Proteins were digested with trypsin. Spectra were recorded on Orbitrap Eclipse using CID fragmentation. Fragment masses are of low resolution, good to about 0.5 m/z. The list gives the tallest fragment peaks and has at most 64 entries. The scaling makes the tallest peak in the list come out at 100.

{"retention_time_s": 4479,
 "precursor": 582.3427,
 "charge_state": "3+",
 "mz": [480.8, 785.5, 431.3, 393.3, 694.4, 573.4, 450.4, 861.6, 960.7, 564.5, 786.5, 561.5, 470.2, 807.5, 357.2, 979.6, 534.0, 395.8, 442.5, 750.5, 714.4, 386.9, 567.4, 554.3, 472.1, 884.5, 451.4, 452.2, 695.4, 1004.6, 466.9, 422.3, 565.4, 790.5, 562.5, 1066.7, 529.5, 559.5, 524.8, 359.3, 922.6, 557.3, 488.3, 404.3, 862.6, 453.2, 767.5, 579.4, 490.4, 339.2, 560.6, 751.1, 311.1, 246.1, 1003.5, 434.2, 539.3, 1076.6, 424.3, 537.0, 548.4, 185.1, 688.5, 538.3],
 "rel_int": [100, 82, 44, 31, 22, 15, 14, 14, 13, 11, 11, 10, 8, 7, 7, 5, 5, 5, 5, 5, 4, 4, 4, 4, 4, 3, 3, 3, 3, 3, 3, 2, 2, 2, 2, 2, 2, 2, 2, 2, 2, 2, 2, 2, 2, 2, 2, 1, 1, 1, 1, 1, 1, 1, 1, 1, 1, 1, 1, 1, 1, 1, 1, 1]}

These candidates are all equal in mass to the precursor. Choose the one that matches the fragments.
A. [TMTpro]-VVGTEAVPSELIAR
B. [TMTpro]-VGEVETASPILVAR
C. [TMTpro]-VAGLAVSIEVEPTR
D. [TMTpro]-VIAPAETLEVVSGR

A, [TMTpro]-VVGTEAVPSELIAR. In terms of matched b and y ions, the counts are 13 for A, 2 for B, 2 for C and 2 for D.

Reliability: almost certain
Fragment ions: 393.3 y7^2, 431.3 b6^2, 480.8 b7^2, 534.0 y10-H2O^2, 694.4 b11^2, 750.5 b12^2, 785.5 y7, 786.5 y7+i, 790.5 b5, 861.6 b6, 862.6 b6+i, 884.5 y8, 960.7 b7, 1066.7 y10-H2O